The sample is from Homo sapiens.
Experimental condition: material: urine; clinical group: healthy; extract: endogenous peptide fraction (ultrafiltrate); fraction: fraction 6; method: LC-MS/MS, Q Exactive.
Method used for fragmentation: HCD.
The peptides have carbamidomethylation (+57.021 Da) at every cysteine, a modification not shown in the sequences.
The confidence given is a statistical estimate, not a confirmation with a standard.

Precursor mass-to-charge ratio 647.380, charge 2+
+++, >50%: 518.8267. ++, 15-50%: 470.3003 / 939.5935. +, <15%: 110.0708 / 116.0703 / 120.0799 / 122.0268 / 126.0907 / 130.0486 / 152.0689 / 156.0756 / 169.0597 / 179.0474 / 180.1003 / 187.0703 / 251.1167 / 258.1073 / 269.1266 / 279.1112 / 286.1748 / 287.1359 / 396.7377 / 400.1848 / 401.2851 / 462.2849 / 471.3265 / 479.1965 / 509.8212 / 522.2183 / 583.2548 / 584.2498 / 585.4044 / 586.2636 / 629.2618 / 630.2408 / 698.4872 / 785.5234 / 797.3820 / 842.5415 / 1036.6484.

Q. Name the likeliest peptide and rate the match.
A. EGAPPGSLALRLL
Est. probability: 99%

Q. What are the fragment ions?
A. 518.83 -> y10(2+), 939.59 -> y9, 470.30 -> y9(2+), 1036.65 -> y10, 842.54 -> y8, 169.06 -> b2-H2O, 187.07 -> b2, 585.40 -> y5, 785.52 -> y7, 258.11 -> b3, 698.49 -> y6, 509.82 -> y10-H2O(2+), 401.29 -> y3

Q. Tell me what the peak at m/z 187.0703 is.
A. m/z 187.0703 is identified as b2, representing the first 2 residues (EG), charge 1+.

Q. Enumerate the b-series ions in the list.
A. b2 and b3.